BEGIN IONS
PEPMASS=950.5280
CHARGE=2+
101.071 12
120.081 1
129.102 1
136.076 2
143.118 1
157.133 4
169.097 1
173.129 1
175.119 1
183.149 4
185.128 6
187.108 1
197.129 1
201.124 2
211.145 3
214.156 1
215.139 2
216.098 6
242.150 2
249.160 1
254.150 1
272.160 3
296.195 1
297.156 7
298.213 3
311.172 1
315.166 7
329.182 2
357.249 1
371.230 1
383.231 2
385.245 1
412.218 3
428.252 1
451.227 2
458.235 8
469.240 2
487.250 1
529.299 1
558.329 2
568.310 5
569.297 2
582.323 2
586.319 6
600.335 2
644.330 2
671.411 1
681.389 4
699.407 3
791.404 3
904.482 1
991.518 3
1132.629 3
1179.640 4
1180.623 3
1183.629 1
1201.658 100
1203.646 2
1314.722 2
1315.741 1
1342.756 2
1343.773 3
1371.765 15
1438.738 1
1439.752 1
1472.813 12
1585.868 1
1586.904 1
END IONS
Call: unknown
Measured neutral mass: 1899.041 Da

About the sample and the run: Species: Bacillus subtilis subsp. subtilis str. 168. Sample conditions: strain: 168. Digestion enzyme: trypsin. Instrument of acquisition: Q Exactive.